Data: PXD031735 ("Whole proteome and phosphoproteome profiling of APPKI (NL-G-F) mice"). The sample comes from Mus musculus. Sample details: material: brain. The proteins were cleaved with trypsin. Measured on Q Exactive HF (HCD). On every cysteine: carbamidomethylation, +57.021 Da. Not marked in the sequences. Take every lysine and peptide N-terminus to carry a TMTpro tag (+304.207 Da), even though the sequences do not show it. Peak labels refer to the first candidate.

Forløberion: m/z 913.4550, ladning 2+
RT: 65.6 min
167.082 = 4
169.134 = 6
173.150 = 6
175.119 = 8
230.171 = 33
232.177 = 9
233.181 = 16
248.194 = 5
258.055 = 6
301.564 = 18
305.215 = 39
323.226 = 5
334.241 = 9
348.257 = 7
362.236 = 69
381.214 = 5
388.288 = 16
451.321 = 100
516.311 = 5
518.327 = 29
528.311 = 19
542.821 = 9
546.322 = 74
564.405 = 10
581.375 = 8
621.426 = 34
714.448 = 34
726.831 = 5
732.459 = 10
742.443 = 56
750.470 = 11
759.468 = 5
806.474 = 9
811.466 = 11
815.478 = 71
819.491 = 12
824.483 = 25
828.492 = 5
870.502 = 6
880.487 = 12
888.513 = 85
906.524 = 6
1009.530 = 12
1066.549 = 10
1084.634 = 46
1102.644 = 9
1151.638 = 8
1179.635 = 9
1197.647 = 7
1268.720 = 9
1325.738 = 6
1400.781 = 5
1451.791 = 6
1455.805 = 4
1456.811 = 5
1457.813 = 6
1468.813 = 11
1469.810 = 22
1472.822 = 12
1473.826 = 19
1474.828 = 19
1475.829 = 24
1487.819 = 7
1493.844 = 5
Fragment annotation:
y1: 451.321
b3: 546.322
b1: 362.236
b5: 742.443
tag ion: 305.215
y3: 621.426
a5: 714.448
a3: 518.327
b3-H2O: 528.311
y5-H3PO4: 819.491
y4: 750.470
b6-H3PO4: 811.466
y4-H2O: 732.459
y2: 564.405
a1: 334.241
internal-PSPV: 381.214
ID: GPSPVS(+79.97)S(+79.97)EGIK, 70%; or GPS(+79.97)PVSS(+79.97)EGIK, 30%
Same sequence; the site is what is uncertain.
Protein: Solute carrier family 12 member 5 (Slc12a5, Q91V14) | Organism: Mus musculus